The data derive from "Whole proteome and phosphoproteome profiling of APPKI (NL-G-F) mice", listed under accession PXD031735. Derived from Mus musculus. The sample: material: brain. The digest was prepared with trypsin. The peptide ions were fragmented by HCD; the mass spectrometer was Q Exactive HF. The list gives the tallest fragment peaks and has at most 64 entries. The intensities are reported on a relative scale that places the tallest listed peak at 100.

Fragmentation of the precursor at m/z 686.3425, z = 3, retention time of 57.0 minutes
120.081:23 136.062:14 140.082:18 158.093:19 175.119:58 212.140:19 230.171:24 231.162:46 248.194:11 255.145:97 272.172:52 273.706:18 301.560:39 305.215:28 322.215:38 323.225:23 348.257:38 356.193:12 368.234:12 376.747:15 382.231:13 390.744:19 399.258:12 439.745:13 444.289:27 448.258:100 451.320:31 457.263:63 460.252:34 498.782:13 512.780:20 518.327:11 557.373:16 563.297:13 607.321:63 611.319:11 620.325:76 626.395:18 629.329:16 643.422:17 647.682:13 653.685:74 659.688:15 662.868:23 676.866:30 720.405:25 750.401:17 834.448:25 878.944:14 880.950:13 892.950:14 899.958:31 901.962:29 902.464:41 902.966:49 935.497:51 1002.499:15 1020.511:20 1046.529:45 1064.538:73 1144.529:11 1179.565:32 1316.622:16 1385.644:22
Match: [TMTpro]-RLS[Phospho]HDETNIFSTPR
Match confidence: 0.99
Close rivals: nothing close
Modifications: a TMTpro tag on the N-terminus and phosphorylation on S3
Intensity explained: 60%
Cleavages seen: 11 of 13
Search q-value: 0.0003
Protein match: Probable G-protein coupled receptor 162 (Gpr162, Q3UN16)
Protein positions: 411-424
Observed mass: 2056.006 Da
Order taken from the database: L2-S3, S11-T12
Marked peaks: 120.081 is imm. F | 158.093 is y1-17 | 175.119 is y1 | 231.162 is b1(2+) | 255.145 is y2-17 | 272.172 is y2 | 305.215 is whole tag | 322.215 is b3-98(2+) | 356.193 is y3-17 | 390.744 is b4-98(2+) | 448.258 is b5-98(2+) | 460.252 is y4 | 512.780 is b6-98(2+) | 557.373 is b2-17 | 607.321 is y5 | 620.325 is b8-98(2+) | 643.422 is b3-98 | 653.685 is precursor-98(3+) | 676.866 is b9-98(2+) | 720.405 is y6 | 750.401 is b10-98(2+) | 834.448 is y7 | 935.497 is y8 | 1046.529 is y9-18 | 1064.538 is y9 | 1179.565 is y10 | 1316.622 is y11 | 1385.644 is y12-98